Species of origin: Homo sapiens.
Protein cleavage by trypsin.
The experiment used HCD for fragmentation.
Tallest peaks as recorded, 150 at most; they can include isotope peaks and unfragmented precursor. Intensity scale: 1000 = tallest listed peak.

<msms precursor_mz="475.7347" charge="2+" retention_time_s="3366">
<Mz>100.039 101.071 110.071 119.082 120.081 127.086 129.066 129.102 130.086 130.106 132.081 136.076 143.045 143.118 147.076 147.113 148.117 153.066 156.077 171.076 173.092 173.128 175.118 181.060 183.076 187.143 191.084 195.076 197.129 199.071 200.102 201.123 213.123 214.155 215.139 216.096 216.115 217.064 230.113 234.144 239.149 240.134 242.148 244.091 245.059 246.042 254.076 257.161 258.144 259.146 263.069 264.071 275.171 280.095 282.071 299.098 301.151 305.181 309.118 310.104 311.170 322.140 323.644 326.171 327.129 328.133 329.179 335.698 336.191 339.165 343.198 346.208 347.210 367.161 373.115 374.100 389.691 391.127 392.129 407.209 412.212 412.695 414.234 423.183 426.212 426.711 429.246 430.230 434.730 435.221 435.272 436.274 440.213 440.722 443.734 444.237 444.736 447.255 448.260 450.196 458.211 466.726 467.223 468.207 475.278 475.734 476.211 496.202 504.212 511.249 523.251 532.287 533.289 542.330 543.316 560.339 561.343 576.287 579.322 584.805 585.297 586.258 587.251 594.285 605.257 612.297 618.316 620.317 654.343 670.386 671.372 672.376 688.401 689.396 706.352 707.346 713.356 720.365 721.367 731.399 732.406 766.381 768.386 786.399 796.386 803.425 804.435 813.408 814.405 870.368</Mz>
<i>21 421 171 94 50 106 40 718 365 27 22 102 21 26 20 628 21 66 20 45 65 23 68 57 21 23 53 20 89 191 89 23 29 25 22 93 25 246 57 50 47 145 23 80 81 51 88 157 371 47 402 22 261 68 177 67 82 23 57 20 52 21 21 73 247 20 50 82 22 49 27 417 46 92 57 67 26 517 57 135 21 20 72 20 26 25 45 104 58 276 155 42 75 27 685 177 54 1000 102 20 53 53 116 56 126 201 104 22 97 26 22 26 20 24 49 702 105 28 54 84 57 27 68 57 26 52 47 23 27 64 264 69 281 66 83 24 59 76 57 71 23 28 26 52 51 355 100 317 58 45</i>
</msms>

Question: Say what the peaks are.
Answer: y4 (447.255), y1-18 (129.102), y5 (560.339), p-64^2 (443.734), y1 (147.113), b3 (391.127), immonium Q (101.071), y3 (346.208), b2 (263.069), y2-17 (258.144), y1-17 (130.086), y7 (803.425), y6 (688.401), y6-17 (671.372), y2 (275.171), b3-64 (327.129), p^2 (475.734), b2-64 (199.071), p-64^2 iso1 (444.237), y2-18 (257.161), p-17^2 (467.223), y5 iso1 (561.343), y4-17 (430.230), y4 iso1 (448.260), y7 iso1 (804.435), b4 (504.212), internal-DQ-28 (216.096), internal-IT-18 (197.129), internal-AQ (200.102), internal-TAQ (301.151), y6-18^2 (335.698), b2-18 (245.059), internal-DQ (244.091), b4-64 (440.213), internal-QITA (414.234), y6-17 iso1 (672.376), b5-18 (587.251), b3-17 (374.100), internal-TA (173.092), y6-18 (670.386), b3-18 (373.115), b3 iso1 (392.129), p-64^2 iso2 (444.736), p-18^2 (466.726), b6-64 (612.297), y7-17 (786.399), y3-17 (329.179), y5-17 (543.316), y2-17 iso1 (259.146), y3 iso1 (347.210), y4-18 (429.246), internal-QIT (343.198), y1-18 iso1 (130.106), b5 (605.257), internal-QI-28 (214.155), y5-18 (542.330), internal-IT-28 (187.143), internal-QI (242.148), y6-17^2 (336.191), b2 iso1 (264.071), internal-IT (215.139), y1 iso1 (148.117), b3-64 iso1 (328.133)

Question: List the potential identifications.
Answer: M(ox)DQITAQK 99%

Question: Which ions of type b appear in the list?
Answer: b2, b3, b4 and b5.